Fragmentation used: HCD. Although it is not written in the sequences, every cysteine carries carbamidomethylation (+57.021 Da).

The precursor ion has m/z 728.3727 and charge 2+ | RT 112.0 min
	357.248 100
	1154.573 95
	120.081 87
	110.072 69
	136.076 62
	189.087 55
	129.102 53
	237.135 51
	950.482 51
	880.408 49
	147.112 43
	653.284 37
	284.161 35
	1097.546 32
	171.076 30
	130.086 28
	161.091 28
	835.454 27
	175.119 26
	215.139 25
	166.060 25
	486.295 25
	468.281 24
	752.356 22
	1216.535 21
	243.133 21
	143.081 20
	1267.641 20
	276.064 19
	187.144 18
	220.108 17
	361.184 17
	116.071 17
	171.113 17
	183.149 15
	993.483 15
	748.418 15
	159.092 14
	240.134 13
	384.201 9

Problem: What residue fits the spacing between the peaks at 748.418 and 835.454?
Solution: The gap comes to 87.036. The residue that fits is serine (S), residue mass 87.032.

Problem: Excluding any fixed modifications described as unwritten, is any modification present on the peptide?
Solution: Nope.

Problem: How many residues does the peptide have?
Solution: 13 amino acid residues.

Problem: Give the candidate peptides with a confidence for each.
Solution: STLGFDSYVEPLK, probability 0.99

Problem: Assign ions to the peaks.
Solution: 120.081 -> Imm-F | 129.102 -> y(1)-H2O | 130.086 -> y(1)-NH3 | 136.076 -> Imm-Y | 147.112 -> y(1) | 161.091 -> a(2) | 171.076 -> b(2)-H2O | 171.113 -> int. LG | 187.144 -> int. TL-CO | 189.087 -> b(2) | 215.139 -> int. TL | 284.161 -> b(3)-H2O | 357.248 -> y(3) | 468.281 -> y(4)-H2O | 486.295 -> y(4) | 748.418 -> y(6) | 835.454 -> y(7) | 950.482 -> y(8) | 1097.546 -> y(9) | 1154.573 -> y(10) | 1267.641 -> y(11)

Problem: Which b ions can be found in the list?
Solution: b2.